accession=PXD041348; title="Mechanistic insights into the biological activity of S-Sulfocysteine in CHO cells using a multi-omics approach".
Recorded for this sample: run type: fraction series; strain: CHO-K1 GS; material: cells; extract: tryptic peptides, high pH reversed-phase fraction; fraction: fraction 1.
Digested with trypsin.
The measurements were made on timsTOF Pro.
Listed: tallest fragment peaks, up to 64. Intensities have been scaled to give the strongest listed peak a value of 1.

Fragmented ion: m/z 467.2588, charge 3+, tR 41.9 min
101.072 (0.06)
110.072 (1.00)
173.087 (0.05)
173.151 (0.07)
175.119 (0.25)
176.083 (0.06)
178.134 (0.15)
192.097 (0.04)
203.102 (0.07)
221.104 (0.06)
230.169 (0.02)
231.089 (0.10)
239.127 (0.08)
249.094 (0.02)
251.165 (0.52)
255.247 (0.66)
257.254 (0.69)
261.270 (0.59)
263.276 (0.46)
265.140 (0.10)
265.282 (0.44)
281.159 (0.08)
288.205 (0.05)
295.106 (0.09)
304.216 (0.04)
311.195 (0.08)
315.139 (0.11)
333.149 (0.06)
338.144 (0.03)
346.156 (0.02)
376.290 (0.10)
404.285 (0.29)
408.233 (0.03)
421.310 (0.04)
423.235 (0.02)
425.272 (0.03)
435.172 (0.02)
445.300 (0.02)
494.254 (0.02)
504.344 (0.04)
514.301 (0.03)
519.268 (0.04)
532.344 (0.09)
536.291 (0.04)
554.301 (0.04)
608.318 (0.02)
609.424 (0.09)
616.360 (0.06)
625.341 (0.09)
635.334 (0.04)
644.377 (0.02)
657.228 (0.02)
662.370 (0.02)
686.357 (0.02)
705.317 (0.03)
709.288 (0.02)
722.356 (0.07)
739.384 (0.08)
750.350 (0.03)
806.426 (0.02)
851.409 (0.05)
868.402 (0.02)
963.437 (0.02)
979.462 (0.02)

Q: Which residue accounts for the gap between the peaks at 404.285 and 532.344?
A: The gap comes to 128.059. The residue that fits is glutamine (Q), residue mass 128.059.

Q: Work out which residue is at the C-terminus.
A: Arginine (R).

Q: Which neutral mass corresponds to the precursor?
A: 1398.755 Da, i.e. (m/z − 1.00728) × 3.

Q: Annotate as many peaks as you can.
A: 175.119 (y1 +R); 288.205 (y2 +I); 554.301 (y4 +EH); 625.341 (y5 +A); 739.384 (y6 +N); 404.285 (b1 +[+304.2071]-V); 532.344 (b2 +Q); 408.233 (y3-17); 536.291 (y4-18); 608.318 (y5-17); 722.356 (y6-17); 851.409 (y7-17); 979.462 (y8-17); 376.290 (a1); 504.344 (a2); 338.144 (int(AEH)); 101.072 (Imm-Q); 110.072 (Imm-H)

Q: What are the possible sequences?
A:
  [+304.2071]-VQENAEHIR [99%]

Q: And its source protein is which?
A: NOC2 like nucleolar associated transcriptional repressor (Noc2l, G3IJ36), residues 578 to 586 (shared; other genes: 1).